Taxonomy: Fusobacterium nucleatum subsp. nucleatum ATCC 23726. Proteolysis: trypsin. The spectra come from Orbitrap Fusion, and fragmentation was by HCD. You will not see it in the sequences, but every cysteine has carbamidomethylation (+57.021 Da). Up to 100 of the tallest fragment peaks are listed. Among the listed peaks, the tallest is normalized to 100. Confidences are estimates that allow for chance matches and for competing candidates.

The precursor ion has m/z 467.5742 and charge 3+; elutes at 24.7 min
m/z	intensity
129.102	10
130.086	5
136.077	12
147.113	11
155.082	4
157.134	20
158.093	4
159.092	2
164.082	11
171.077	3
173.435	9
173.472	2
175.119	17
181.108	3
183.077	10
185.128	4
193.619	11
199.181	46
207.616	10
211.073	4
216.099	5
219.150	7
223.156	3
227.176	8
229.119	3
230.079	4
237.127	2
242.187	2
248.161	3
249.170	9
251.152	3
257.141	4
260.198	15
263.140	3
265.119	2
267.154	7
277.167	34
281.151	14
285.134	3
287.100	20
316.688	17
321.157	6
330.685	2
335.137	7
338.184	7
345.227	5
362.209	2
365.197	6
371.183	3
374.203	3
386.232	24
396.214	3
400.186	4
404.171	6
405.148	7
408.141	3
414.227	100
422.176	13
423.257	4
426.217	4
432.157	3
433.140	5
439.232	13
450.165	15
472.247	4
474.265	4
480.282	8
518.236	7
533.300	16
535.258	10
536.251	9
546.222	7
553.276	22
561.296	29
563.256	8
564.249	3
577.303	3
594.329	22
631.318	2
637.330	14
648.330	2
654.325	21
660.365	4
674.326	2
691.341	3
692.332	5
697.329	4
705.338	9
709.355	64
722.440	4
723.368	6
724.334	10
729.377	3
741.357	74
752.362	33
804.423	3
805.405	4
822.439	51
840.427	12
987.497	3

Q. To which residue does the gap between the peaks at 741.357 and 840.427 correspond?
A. The interval measures 99.070 and matches valine (V), residue mass 99.068.

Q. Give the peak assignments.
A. 136.077 (imm. Y), 158.093 (y1-NH3), 164.082 (b1), 175.119 (y1), 207.616 (b3²⁺), 216.099 (internal-TN), 223.156 (internal-LH-CO), 237.127 (internal-TY-CO), 249.170 (a2), 251.152 (internal-LH), 257.141 (internal-HF-CO), 265.119 (internal-TY), 277.167 (b2), 281.151 (b4²⁺), 285.134 (internal-HF), 321.157 (y2-NH3), 330.685 (b5²⁺), 338.184 (y2), 365.197 (b6-H2O²⁺), 371.183 (y6²⁺), 374.203 (b6²⁺), 386.232 (a3), 396.214 (b3-H2O), 414.227 (b3), 439.232 (y3), 533.300 (a4), 535.258 (y4-H2O), 536.251 (y4-NH3), 553.276 (y4), 561.296 (b4), 654.325 (y5), 660.365 (b5), 724.334 (y6-NH3), 741.357 (y6), 840.427 (y7), 987.497 (y8)

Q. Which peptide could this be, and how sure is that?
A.
- [Delta:H(2)C(2)]-HLHFVSTNTYR - strong